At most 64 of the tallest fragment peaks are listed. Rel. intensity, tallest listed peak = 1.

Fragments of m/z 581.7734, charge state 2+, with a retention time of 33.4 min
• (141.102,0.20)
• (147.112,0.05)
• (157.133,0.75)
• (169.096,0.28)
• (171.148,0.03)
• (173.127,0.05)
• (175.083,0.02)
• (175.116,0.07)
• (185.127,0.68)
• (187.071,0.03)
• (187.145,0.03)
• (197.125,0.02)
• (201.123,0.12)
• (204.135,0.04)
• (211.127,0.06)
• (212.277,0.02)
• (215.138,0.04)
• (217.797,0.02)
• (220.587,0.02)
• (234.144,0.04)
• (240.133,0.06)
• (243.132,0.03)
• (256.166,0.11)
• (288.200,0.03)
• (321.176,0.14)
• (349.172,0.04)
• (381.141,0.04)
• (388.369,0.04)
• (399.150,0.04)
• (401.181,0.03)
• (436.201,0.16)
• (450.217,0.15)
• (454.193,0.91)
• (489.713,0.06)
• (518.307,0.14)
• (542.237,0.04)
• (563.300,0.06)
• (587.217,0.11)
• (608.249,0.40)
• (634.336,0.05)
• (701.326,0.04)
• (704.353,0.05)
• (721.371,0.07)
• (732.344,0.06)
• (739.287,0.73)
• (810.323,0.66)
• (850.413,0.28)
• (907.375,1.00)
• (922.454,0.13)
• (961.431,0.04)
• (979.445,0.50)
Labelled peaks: y(1) +K 147.112, y(2) +S 234.144, y(3) +S 321.176, y(4) +D 436.201, y(6) +GD 608.249, y(7) +M 739.287, y(8) +A 810.323, y(9) +P 907.375, y(9)++ 454.193, y(10)++ +A 489.713, b(2) +AL 185.127, b(3) +A 256.166, a(2) 157.133, int AP-CO 141.102, int AP 169.096, int APA 240.133
Peptide call: ALAPAMGDDSSK
Chance of being right: 99%
PTMs: none; Monoisotopic mass: 1161.5336 Da; Mass error: -1.2 ppm; Bond coverage: 9 of 11; Stretches of unproven order: A1-L2, G7-D8

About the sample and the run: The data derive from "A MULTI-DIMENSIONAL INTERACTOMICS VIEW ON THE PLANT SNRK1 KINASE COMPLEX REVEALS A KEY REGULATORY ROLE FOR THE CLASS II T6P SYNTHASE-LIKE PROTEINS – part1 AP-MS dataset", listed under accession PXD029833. In terms of species, the sample is from Arabidopsis thaliana. Protein digestion was performed with trypsin.